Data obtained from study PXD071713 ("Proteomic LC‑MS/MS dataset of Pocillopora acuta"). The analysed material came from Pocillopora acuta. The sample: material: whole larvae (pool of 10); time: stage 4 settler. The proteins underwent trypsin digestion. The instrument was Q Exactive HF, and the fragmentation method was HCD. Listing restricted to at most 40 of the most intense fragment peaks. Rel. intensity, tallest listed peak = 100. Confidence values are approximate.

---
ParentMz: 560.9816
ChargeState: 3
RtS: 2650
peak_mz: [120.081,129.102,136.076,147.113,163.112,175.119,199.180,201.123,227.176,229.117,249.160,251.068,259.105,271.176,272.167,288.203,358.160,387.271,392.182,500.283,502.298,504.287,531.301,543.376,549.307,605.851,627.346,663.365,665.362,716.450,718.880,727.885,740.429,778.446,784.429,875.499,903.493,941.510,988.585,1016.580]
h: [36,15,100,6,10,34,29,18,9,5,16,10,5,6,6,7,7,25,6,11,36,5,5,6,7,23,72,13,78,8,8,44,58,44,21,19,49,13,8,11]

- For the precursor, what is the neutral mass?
  1679.923 Da, i.e. (m/z − 1.00728) × 3.

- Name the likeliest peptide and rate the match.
  RLLEDLYLYDVLR
Estimated probability: 99%

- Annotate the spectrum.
  136.08 [immonium Y], 665.36 [y5], 627.35 [b5], 740.43 [b6], 903.49 [b7], 778.45 [y6], 502.30 [y4], 175.12 [y1], 199.18 [int. LL-28], 387.27 [y3], 875.50 [a7], 201.12 [int. DL-28], 941.51 [y7], 1016.58 [b8], 500.28 [b8-17^2], 227.18 [int. LL], 988.59 [a8], 358.16 [int. LED], 288.20 [y2], 392.18 [int. DLY], 271.18 [y2-17], 229.12 [int. DL]